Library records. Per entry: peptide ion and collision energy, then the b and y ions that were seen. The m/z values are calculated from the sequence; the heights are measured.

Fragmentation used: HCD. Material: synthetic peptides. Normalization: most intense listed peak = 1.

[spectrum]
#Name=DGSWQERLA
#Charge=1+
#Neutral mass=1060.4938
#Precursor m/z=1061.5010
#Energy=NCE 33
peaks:
203.139,0.02 y2;
260.088,0.03 b3;
359.240,0.18 y3;
446.167,0.04 b4;
488.283,0.04 y4;
574.226,0.06 b5;
616.341,0.03 y5;
703.268,0.04 b6;
802.421,0.02 y6;
859.369,0.19 b7;
889.453,0.02 y7;
946.474,1.00 y8;
972.453,0.04 b8

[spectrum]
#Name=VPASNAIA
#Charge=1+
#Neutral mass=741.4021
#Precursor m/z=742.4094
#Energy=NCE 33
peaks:
197.128,0.27 b2;
268.166,0.13 b3;
355.198,0.08 b4;
469.241,0.27 b5;
540.278,1.00 b6;
643.341,0.23 y7;
653.362,0.35 b7

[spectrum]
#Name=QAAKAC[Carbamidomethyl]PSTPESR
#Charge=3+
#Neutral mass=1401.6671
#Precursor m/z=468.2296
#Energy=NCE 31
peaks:
175.119,0.04 y1;
200.103,0.02 b2;
244.627,0.35 y4++;
262.151,0.28 y2;
295.151,0.03 y5++;
387.193,0.10 y7++;
391.194,0.09 y3;
467.208,0.01 y8++;
470.272,0.05 b5;
488.246,1.00 y4;
566.774,0.02 y10++;
589.294,0.24 y5;
602.293,0.08 y11++;
630.303,0.02 b6;
637.812,0.03 y12++;
676.326,0.15 y6;
773.379,0.27 y7;
933.409,0.04 y8;
1004.447,0.04 y9

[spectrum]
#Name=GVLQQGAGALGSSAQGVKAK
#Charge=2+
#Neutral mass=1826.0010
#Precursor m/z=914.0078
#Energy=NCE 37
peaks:
147.113,0.24 y1;
157.097,0.36 b2;
218.150,0.38 y2;
270.181,0.50 b3;
346.245,0.73 y3;
398.240,0.29 b4;
445.313,0.18 y4;
502.335,0.59 y5;
526.298,0.16 b5;
630.393,0.21 y6;
701.430,0.16 y7;
788.462,0.26 y8;
875.495,0.15 y9;
932.516,1.00 y10;
1045.600,0.66 y11;
1173.659,0.72 y13;
1301.717,0.85 y15;
1429.776,0.14 y16

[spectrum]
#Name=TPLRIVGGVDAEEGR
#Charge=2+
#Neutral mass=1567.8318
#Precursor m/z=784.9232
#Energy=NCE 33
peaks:
175.119,0.23 y1;
199.108,0.06 b2;
232.140,0.48 y2;
312.192,0.03 b3;
361.183,0.32 y3;
468.293,0.12 b4;
490.226,0.04 y4;
504.795,0.07 b10++;
561.263,1.00 y5;
676.290,0.05 y6;
680.445,0.06 b6;
685.873,0.06 y13++;
734.399,0.08 y14++;
832.380,0.07 y8;
889.401,0.30 y9;
893.557,0.05 b9;
988.469,0.29 y10;
1008.584,0.59 b10;
1079.621,0.06 b11;
1101.553,0.27 y11;
1208.663,0.17 b12;
1337.706,0.15 b13;
1394.727,0.05 b14

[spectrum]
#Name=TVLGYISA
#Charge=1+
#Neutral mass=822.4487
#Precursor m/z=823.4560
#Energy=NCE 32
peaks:
177.087,0.13 y2;
201.123,1.00 b2;
290.171,0.17 y3;
314.207,0.26 b3;
371.229,0.75 b4;
453.234,0.04 y4;
534.292,0.57 b5;
623.340,0.09 y6;
647.376,0.06 b6

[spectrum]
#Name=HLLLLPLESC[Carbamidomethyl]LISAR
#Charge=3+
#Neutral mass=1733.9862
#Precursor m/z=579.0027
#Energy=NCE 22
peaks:
175.119,0.04 y1;
246.156,0.10 y2;
251.150,0.04 b2;
280.182,0.02 y5++;
295.705,0.02 b5++;
333.188,0.49 y3;
344.231,0.47 b6++;
360.197,0.08 y6++;
364.234,0.02 b3;
400.773,0.12 b7++;
403.713,0.19 y7++;
446.272,0.54 y4;
465.295,0.31 b8++;
468.234,0.06 y8++;
477.318,0.16 b4;
508.811,0.11 b9++;
559.356,0.38 y5;
573.303,0.57 y10++;
588.826,0.07 b10++;
590.402,1.00 b5;
629.845,0.02 y11++;
645.368,0.11 b11++;
687.455,0.03 b6;
701.910,0.05 b12++;
719.387,0.24 y6;
745.426,0.03 b13++;
800.539,0.24 b7;
806.419,0.50 y7;
929.582,0.17 b8;
935.461,0.29 y8;
1016.614,0.05 b9;
1048.546,0.06 y9;
1145.598,0.03 y10;
1176.645,0.07 b10;
1289.729,0.05 b11

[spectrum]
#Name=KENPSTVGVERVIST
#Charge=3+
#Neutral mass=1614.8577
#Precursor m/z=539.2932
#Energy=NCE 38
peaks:
120.066,0.72 y1;
207.098,0.38 y2;
258.145,0.11 b2;
372.188,0.38 b3;
469.241,0.06 b4;
556.273,0.10 b5;
575.351,0.14 y5;
599.315,0.43 b11++;
648.849,0.14 b12++;
657.320,0.47 b6;
704.394,0.45 y6;
705.391,0.17 b13++;
756.389,0.06 b7;
803.462,0.15 y7;
813.410,0.10 b8;
860.484,1.00 y8;
959.552,0.10 y9

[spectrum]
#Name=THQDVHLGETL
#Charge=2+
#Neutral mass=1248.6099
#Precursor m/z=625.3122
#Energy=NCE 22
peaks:
132.102,0.02 y1;
233.150,0.22 y2;
239.114,1.00 b2;
359.667,0.05 b6++;
362.192,0.04 y3;
367.172,0.15 b3;
416.209,0.07 b7++;
419.214,0.06 y4;
444.720,0.05 b8++;
482.199,0.18 b4;
509.241,0.64 b9++;
532.298,0.15 y5;
559.765,0.84 b10++;
574.788,0.33 y10++;
581.268,0.15 b5;
669.357,0.16 y6;
718.327,0.22 b6;
768.425,0.19 y7;
831.411,0.22 b7;
883.452,0.20 y8;
888.432,0.07 b8;
1011.511,0.81 y9;
1017.475,0.13 b9

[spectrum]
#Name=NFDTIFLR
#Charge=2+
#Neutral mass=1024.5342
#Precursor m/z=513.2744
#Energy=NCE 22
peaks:
175.119,0.07 y1;
262.119,0.59 b2;
288.203,0.06 y2;
377.146,0.10 b3;
435.271,0.35 y3;
456.253,0.10 y7++;
478.193,0.08 b4;
548.355,0.17 y4;
591.277,0.02 b5;
649.403,0.28 y5;
764.430,1.00 y6;
911.499,0.04 y7